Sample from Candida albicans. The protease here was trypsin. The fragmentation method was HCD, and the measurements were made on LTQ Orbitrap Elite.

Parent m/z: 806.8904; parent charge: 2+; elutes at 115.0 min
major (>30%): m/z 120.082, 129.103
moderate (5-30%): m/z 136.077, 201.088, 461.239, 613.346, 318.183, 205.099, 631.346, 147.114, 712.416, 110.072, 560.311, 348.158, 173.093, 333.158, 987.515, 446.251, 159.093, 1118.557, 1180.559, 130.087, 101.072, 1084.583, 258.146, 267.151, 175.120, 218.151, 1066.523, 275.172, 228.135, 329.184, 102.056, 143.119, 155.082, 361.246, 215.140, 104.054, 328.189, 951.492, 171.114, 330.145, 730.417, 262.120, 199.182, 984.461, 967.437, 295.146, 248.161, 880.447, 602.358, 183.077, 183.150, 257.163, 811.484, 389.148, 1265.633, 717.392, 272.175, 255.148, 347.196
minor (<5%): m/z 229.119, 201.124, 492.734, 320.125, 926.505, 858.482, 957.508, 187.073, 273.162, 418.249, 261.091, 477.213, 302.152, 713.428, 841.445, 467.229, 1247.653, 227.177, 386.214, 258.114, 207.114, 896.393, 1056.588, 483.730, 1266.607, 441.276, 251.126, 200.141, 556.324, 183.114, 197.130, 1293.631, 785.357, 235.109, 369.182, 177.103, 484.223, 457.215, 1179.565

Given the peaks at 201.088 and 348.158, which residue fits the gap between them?
Here the gap is 147.070, a match for phenylalanine (F) with its residue mass of 147.068.

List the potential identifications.
1. EAFFMEQVAVGEQK (secure, 99%)

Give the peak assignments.
y(1) = 147.114; y(2) = 275.172; y(4) = 461.239; y(5) = 560.311; y(6) = 631.346; y(7) = 730.417; y(8) = 858.482; y(9) = 987.515; y(10) = 1118.557; y(11) = 1265.633; b(2) = 201.088; b(3) = 348.158; y(1)-H2O = 129.103; y(1)-NH3 = 130.087; y(2)-H2O = 257.163; y(2)-NH3 = 258.146; y(3)-H2O = 386.214; y(6)-H2O = 613.346; y(7)-H2O = 712.416; y(8)-NH3 = 841.445; b(2)-H2O = 183.077; b(3)-H2O = 330.145; b(4)-H2O = 477.213; a(1) = 102.056; a(2) = 173.093; internal-AVG = 228.135; immonium Q = 101.072; immonium M = 104.054; immonium F = 120.082

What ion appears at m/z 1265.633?
The signal at m/z 1265.633 is annotated y(11): the last 11 residues (FMEQVAVGEQK), charge 1+.

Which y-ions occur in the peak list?
y1, y2, y4, y5, y6, y7, y8, y9, y10 and y11.

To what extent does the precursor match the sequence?
The m/z calculates to 806.8874, so the error is +3.7 ppm.